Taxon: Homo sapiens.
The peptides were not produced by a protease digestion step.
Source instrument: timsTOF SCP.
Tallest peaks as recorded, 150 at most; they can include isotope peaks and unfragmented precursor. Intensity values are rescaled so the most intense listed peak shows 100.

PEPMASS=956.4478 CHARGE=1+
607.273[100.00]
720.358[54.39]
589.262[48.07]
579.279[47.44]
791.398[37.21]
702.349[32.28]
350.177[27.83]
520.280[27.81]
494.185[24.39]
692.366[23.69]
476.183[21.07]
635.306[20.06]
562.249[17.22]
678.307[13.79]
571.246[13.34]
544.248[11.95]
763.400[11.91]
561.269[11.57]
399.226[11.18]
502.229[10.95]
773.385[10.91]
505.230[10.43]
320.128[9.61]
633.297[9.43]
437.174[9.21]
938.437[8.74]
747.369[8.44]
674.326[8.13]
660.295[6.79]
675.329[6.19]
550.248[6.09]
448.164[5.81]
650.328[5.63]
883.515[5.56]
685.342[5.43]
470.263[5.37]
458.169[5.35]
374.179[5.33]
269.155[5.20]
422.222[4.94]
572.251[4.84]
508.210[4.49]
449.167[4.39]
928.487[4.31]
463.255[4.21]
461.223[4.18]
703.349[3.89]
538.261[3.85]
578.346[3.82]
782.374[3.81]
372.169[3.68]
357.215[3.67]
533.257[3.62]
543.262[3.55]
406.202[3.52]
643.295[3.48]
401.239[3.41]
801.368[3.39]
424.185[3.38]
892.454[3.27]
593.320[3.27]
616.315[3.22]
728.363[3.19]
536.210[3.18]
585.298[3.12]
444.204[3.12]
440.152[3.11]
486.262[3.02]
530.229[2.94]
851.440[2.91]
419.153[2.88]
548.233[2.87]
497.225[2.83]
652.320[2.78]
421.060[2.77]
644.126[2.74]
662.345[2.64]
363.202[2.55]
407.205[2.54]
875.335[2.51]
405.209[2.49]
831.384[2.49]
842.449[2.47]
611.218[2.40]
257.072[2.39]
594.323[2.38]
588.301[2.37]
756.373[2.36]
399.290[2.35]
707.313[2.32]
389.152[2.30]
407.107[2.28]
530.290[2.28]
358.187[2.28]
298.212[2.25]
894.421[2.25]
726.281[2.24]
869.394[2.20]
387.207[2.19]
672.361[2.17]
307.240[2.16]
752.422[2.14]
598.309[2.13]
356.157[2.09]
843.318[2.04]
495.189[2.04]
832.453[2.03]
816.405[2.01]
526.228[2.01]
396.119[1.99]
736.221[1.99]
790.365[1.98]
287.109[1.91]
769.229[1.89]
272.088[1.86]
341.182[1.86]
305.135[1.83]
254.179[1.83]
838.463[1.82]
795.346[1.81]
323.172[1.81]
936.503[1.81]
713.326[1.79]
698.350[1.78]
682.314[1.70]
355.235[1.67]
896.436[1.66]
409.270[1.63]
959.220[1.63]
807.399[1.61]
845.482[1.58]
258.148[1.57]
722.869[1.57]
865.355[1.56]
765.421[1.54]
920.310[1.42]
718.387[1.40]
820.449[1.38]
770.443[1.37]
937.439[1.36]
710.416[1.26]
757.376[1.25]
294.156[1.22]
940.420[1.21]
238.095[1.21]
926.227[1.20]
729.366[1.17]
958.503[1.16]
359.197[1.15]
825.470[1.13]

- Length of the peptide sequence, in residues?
  9 residues.

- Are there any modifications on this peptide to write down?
  Yes - oxidation on M9.

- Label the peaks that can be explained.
  * 350.18 = y_3 +IAM[Oxidation]
* 463.26 = y_4 +I
* 520.28 = y_5 +G
* 635.31 = y_6 +D
* 782.37 = y_7 +F
* 869.39 = y_8 +S
* 437.17 = b_4
* 494.19 = b_5 +G
* 607.27 = b_6 +I
* 720.36 = b_7 +I
* 791.40 = b_8 +A
* 718.39 = y_7-CH4SO
* 419.15 = b_4-H2O
* 476.18 = b_5-H2O
* 589.26 = b_6-H2O
* 702.35 = b_7-H2O
* 773.39 = b_8-H2O
* 294.16 = a_3
* 579.28 = a_6
* 692.37 = a_7
* 763.40 = a_8
* 938.44 = prec-H2O
* 298.21 = int IIA
* 320.13 = int FDG
* 355.24 = int GIIA
* 399.23 = int DGII
* 495.19 = b_5 isotope
* 703.35 = b_7-H2O isotope

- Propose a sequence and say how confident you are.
  SSFDGIIAM[Oxidation] (confidence 0.99)

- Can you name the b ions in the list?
  b4, b5, b6, b7 and b8.